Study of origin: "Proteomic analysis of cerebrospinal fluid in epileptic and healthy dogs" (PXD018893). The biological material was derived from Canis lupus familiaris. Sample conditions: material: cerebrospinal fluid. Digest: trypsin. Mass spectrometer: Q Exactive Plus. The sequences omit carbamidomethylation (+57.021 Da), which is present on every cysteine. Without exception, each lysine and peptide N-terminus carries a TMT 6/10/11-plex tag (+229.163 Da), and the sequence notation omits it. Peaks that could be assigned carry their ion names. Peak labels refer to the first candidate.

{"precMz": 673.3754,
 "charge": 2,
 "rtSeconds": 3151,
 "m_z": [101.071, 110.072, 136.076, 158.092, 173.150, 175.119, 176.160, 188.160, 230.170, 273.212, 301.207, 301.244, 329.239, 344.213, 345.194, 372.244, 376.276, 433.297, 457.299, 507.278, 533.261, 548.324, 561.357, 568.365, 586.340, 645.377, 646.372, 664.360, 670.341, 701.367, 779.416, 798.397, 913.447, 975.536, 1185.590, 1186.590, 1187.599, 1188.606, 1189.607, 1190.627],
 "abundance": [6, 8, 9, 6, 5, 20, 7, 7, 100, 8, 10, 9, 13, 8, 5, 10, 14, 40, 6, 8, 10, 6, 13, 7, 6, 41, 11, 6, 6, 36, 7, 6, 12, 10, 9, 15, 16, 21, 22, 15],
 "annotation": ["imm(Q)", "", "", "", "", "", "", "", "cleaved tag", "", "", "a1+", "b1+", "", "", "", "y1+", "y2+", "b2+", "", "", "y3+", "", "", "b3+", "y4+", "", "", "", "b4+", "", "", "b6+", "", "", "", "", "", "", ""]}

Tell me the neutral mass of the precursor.
A neutral mass of 1344.736 Da follows from (m/z − 1.00728) × 2.

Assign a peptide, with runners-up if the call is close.
VQEDPN[+0.9840]GK, probability 0.90

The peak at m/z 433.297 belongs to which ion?
The m/z 433.297 peak is y2+, meaning the last 2 residues (GK), charge 1+.

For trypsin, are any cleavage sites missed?
None.

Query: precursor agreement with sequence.
With a calculated m/z of 673.3718, the error comes to +5.3 ppm.

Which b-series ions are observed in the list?
b1, b2, b3, b4 and b6.